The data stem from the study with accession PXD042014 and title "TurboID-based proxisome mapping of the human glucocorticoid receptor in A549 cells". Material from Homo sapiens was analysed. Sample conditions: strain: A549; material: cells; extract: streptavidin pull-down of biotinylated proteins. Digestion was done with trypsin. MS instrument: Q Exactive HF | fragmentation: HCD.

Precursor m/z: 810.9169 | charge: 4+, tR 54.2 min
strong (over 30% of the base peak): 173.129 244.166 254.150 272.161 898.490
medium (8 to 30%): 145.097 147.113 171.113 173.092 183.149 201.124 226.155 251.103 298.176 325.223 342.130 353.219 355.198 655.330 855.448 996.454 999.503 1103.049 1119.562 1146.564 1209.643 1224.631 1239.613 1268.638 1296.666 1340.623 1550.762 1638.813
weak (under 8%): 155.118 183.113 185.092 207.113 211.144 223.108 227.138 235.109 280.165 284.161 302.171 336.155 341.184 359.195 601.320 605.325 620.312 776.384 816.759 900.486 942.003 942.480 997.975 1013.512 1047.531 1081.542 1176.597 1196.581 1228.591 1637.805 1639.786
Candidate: GITVTAYSPLGSPDRPW[Trp->Kynurenin]AKPEDPSLLEDPK
Probability correct: 35%
Observed mass: 3239.638 Da
Fragment annotation: {"147.113": "y1", "244.166": "y2", "359.195": "y3", "601.320": "y5", "898.490": "y8", "1013.512": "y9", "1239.613": "y11", "620.312": "y11²⁺", "1047.531": "y18²⁺", "1119.562": "y20²⁺", "1224.631": "y22²⁺", "816.759": "y22³⁺", "171.113": "b2", "272.161": "b3", "226.155": "y2-H2O", "227.138": "y2-NH3", "341.184": "y3-H2O", "254.150": "b3-H2O", "353.219": "b4-H2O", "145.097": "internal TA-CO", "173.092": "internal TA", "173.129": "internal TV-CO", "183.113": "internal TV-H2O", "183.149": "internal PL-CO", "185.092": "internal SP", "201.124": "internal TV", "207.113": "internal AY-CO", "211.144": "internal PL", "223.108": "internal YS-CO", "235.109": "internal AY", "251.103": "internal YS", "280.165": "internal SPL-H2O", "284.161": "internal TVT-H2O", "298.176": "internal SPL", "302.171": "internal TVT", "336.155": "internal TAY", "342.130": "internal PED", "355.198": "internal KPE", "655.330": "internal PSLLED"}